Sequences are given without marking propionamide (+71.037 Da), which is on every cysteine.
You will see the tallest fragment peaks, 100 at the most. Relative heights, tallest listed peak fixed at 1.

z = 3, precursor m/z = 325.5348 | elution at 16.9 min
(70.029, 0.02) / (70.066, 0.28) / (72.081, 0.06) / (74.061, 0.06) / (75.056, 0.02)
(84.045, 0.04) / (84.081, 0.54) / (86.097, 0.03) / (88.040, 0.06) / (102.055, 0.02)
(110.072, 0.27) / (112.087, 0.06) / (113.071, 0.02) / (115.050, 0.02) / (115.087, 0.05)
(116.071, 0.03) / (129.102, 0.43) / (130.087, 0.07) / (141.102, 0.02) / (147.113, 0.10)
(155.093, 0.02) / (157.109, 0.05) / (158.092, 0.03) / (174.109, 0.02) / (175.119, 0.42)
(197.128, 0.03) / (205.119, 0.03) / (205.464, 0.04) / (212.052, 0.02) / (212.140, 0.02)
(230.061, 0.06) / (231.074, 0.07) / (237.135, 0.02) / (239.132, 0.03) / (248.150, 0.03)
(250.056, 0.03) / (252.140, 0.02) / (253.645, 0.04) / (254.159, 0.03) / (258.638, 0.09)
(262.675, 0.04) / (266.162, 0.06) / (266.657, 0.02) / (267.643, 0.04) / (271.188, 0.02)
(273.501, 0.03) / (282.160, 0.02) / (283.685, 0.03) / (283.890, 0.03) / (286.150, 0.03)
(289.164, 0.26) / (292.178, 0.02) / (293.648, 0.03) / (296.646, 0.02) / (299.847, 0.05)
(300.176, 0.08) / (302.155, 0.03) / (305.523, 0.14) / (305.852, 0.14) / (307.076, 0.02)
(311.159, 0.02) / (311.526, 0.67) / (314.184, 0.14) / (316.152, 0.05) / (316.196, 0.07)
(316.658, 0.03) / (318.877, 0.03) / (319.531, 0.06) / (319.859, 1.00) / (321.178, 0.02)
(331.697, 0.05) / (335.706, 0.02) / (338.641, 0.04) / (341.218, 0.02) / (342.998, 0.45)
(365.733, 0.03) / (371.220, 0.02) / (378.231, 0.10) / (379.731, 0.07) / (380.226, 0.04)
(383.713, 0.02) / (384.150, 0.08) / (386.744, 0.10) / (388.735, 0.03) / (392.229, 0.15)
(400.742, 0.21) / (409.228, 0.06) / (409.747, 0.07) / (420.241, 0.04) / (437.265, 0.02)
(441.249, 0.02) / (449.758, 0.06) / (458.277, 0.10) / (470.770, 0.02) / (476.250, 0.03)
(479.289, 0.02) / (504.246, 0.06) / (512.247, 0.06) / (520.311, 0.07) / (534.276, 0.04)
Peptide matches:
1. RRPRPHR | more likely than not
Measured neutral mass: 973.583 Da
Fragment assignments: 70.066 is immonium P, 110.072 is immonium H, 112.087 is immonium R-NH3, 157.109 is b2²⁺, 158.092 is y1-NH3, 175.119 is y1, 205.119 is y3²⁺, 273.501 is y6³⁺, 283.685 is b4²⁺, 319.531 is p-H2O³⁺, 319.859 is p-NH3³⁺, 331.697 is y5²⁺, 392.229 is b6-NH3²⁺, 400.742 is b6²⁺, 409.228 is y3, 409.747 is y6²⁺

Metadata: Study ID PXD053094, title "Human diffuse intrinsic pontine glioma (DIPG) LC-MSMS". This sample is of Homo sapiens origin. The study examines how H3.3K27M oncohistones drive CREB5/ID1 expression to sustain stem-like states in diffuse intrinsic pontine glioma cells, and how CREB5 cooperates with BRG1. Flag-tag immunoprecipitation coupled with mass spectrometry was used to identify interaction partners of a Flag-tagged bait, compared with an empty-vector control. Sample details: material: anti-Flag immunoprecipitate from whole-cell lysate; extract: Flag affinity pull-down, SDS-PAGE gel bands. Digestion was done with trypsin. MS instrument: Q Exactive HF | fragmentation: HCD.